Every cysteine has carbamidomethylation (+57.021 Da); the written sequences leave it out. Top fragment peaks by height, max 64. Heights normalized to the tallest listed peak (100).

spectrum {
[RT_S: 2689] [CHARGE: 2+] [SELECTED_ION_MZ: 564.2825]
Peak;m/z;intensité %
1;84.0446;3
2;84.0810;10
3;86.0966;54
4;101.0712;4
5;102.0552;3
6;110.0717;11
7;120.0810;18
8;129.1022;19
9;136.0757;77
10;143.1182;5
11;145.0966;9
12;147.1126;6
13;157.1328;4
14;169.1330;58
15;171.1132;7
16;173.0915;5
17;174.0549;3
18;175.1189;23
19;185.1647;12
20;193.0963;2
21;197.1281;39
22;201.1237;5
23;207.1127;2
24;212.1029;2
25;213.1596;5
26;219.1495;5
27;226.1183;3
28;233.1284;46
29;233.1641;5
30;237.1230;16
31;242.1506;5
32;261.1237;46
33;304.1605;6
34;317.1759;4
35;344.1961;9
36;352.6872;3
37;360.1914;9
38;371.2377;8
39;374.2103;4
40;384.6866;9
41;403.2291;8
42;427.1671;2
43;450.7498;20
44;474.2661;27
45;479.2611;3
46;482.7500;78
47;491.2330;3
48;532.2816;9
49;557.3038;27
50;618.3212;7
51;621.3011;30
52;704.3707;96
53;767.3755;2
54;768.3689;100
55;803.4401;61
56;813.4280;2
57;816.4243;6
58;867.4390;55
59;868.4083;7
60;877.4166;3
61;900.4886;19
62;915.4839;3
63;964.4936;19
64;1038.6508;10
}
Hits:
1. YPVFM(ox)AVER [very high, 99%]
PTMs: oxidation on M5
Formula: C52H78N12O14S
Precursor error: +2.1 ppm
Matched intensity: 78%
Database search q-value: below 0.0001
From protein: Glycerol-3-phosphate dehydrogenase [NAD(+)] (SMACR_01427, A0A8S8ZVL7)
Measured neutral mass: 1126.550 Da
Fragment ions: 175.1189 [y_1]; 304.1605 [y_2]; 403.2291 [y_3]; 474.2661 [y_4]; 621.3011 [y_5]; 768.3689 [y_6]; 384.6866 [y_6++]; 867.4390 [y_7]; 964.4936 [y_8]; 482.7500 [y_8++]; 261.1237 [b_2]; 360.1914 [b_3]; 557.3038 [y_5-CH4SO]; 704.3707 [y_6-CH4SO]; 352.6872 [y_6-CH4SO++]; 803.4401 [y_7-CH4SO]; 900.4886 [y_8-CH4SO]; 450.7498 [y_8-CH4SO++]; 233.1284 [a_2]; 532.2816 [precursor-CH4SO++]; 143.1182 [int AV-CO]; 169.1330 [int PV-CO]; 171.1132 [int AV]; 197.1281 [int PV]; 344.1961 [int PVF]; 491.2330 [int PVFM(ox)]; 84.0446 [imm(E-H2O)]; 102.0552 [imm(E)]; 120.0810 [imm(F)]; 136.0757 [imm(Y)]

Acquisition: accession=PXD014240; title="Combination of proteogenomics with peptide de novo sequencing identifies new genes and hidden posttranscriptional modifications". In terms of species, the sample is from Sordaria macrospora. Peptides were produced with trypsin as the protease.